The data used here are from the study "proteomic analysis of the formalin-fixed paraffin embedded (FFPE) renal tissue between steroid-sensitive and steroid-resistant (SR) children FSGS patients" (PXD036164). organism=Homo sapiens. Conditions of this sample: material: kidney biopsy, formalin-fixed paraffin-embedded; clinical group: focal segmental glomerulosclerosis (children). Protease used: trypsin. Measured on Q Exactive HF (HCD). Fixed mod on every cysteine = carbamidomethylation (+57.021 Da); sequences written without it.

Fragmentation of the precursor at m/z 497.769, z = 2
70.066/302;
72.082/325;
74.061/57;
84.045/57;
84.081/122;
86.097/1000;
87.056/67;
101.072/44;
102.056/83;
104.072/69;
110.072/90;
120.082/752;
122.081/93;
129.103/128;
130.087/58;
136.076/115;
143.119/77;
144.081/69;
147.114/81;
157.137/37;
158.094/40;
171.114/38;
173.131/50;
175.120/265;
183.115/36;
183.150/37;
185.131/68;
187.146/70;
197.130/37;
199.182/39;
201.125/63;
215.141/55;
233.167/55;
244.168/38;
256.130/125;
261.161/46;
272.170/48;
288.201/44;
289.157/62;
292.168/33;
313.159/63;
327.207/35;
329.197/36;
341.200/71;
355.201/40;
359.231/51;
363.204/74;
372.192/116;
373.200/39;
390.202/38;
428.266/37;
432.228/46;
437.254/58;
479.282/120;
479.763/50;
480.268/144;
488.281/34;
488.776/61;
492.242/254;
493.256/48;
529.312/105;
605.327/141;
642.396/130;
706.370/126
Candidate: [Formyl]-IFTIESTR [85%]
Chemical formula: C44H71N11O15; Monoisotopic mass: 993.5131 Da; Bonds covered: 5 of 7; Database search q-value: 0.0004; Taxon: Homo sapiens; Precursor neutral mass: 993.523 Da; Residues whose order the peaks leave open: I1-F2, S6-T7
Annotation:
- Imm-T, 74.06
- Imm-E-H2O, 84.05
- Imm-L/I, 86.10
- Imm-E, 102.06
- Imm-F, 120.08
- y1-NH3, 158.09
- y1, 175.12
- int. TI-CO, 187.15
- int. TI-H2O, 197.13
- int. TI, 215.14
- a2, 261.16
- b2, 289.16
- y3, 363.20
- b3-H2O, 372.19
- b3, 390.20
- y4, 492.24
- y5, 605.33
- y6, 706.37